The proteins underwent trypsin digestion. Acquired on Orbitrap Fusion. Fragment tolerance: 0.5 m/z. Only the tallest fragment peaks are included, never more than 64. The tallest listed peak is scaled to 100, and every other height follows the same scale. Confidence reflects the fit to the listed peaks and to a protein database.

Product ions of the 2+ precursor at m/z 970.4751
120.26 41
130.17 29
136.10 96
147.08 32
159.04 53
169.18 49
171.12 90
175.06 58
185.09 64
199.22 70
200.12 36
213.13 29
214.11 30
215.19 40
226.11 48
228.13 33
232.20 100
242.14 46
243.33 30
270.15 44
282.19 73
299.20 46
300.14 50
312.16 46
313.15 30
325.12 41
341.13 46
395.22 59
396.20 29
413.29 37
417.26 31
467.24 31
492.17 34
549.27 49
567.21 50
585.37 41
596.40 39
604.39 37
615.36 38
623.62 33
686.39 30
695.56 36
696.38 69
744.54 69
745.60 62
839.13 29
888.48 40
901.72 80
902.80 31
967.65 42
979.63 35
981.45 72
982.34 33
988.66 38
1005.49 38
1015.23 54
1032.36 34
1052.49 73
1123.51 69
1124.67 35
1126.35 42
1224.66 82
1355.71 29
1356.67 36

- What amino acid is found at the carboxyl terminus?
  R, that is, arginine.

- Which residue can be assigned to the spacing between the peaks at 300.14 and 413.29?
  That is a gap of 113.15, so it matches leucine or isoleucine (L/I) (residue mass 113.08).

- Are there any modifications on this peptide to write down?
  No reportable modification.

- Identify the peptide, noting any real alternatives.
  #1 TPTLTAMTAAGLDYVSDGR (0.99)

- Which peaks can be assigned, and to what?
  y1 175.06
y2 232.20
y6 696.38
y9 981.45
y10 1052.49
y11 1123.51
y12 1224.66
y13 1355.71
b2 199.22
b3 300.14
b4 413.29
b6 585.37
b9 888.48
y2-H2O 214.11
b4-H2O 395.22
a2 171.12
imm Y 136.10
y9 isotope 982.34
y11 isotope 1124.67